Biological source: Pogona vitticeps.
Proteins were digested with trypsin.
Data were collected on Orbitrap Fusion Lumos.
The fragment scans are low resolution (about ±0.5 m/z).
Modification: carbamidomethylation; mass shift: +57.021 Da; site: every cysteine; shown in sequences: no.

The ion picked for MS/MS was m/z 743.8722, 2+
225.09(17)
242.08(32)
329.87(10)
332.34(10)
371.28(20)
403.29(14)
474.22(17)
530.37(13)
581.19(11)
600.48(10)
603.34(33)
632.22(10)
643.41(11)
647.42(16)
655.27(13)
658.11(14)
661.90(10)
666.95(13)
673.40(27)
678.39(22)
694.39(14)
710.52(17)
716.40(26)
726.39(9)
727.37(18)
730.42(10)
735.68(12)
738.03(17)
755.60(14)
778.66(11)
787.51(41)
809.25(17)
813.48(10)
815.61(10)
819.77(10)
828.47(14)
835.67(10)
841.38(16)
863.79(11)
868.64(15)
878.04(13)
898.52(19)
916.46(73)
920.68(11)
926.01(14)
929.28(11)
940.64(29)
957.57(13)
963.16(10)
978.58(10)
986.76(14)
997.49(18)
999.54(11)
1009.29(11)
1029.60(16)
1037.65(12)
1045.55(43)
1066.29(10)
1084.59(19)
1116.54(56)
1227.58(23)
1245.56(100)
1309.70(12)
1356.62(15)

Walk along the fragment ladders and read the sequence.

At charge 2+, a precursor m/z of 743.8722 gives a neutral mass of 1485.730 Da.

Take water plus a proton (19.018) as the start and read the y series from the C-terminus:
y? 332.34: +313.32 = a gap (residues unknown)
y? 403.29: +70.95 = A
y? 474.22: +70.93 = A
y? 603.34: +129.12 = E
y? 716.40: +113.06 = L/I
y? 787.51: +71.11 = A
y? 916.46: +128.95 = E
y? 1045.55: +129.09 = E
y? 1116.54: +70.99 = A
y? 1245.56: +129.02 = E
From the final y ion to the whole peptide (MH+): 241.18 = a gap consistent with K/Q + L/I

Reading from the N-terminal end, the b series starts at a proton (1.007):
b2 242.08: +241.07 = a gap consistent with K/Q + L/I
b3 371.28: +129.20 = E
b? 1084.59: +713.31 = a gap (residues unknown)

Together the steps give [gap 241.07]EAEEALEAA[gap 313.32], with each open stretch written as its mass. Read L as L or I.

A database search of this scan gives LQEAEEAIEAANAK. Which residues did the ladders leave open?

The gap of 241.07 is LQ, calculated 241.143.
The gap of 313.32 is NAK, calculated 313.175.
Total: 1485.731 Da calculated, 1485.730 Da from the precursor.

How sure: 99%
Identified fragments: 225.09 = b2-NH3, 242.08 = b2, 332.34 = y3, 371.28 = b3, 403.29 = y4, 474.22 = y5, 603.34 = y6, 716.40 = y7, 787.51 = y8, 898.52 = y9-H2O, 916.46 = y9, 1045.55 = y10, 1084.59 = b10, 1116.54 = y11, 1227.58 = y12-H2O, 1245.56 = y12, 1356.62 = y13-NH3